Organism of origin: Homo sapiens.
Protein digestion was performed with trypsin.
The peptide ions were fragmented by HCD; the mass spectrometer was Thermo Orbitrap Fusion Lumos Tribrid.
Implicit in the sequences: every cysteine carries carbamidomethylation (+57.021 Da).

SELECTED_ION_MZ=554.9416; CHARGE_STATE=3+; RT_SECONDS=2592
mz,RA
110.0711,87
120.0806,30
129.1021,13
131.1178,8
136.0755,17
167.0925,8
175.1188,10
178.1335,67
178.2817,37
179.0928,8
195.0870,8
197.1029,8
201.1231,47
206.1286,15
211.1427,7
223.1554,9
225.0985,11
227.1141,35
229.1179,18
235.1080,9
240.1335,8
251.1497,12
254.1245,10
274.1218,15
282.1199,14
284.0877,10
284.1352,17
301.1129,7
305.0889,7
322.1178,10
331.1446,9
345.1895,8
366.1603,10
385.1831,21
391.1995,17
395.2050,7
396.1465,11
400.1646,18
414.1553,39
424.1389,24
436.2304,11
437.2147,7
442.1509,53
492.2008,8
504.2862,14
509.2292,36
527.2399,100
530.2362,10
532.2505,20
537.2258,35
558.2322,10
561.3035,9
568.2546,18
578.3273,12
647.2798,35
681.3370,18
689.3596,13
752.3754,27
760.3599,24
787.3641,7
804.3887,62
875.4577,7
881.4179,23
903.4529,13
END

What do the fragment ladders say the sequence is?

For the precursor at m/z 554.9416 in charge state 3+, the neutral mass is 1661.803 Da.

In the y series, reading runs from the C-terminus and begins at water plus a proton (19.018):
y2 227.1141: +208.0963 = a mass that would fit A + H
y3 284.1352: +57.0211 = G
y4 385.1831: +101.0479 = T
y5 532.2505: +147.0674 = F
y6 647.2798: +115.0293 = D
y7 760.3599: +113.0801 = L/I
Delta (MH+ - last y): 902.45 = an unread stretch

Reading the b ions from the N-terminus, with a proton (1.007) as the start:
b 391.1995: +390.1922 = an unread stretch
b 504.2862: +113.0867 = L/I
b 561.3035: +57.0173 = G
b 689.3596: +128.0561 = Q
b 804.3887: +115.0291 = D
b 903.4529: +99.0642 = V

From these steps alone: <gap 390.1922>LGQDVLDFTG<gap 208.0963>. Mass does not tell L from I, so L stands for either.

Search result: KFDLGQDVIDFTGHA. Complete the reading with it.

- KFD: calculated 390.190, observed 390.1922
- HA: calculated 208.096, observed 208.0963
Calculated mass 1661.805 Da; observed 1661.803 Da.

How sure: confident
Ion assignments:
mz,ion
110.0711,immonium H
120.0806,immonium F
227.1141,y2
284.1352,y3
301.1129,int(GQD)
345.1895,b6^2
385.1831,y4
391.1995,b3
504.2862,b4
532.2505,y5
561.3035,b5
647.2798,y6
681.3370,b12-H2O^2
689.3596,b6
760.3599,y7
787.3641,b7-NH3
804.3887,b7
875.4577,a8
903.4529,b8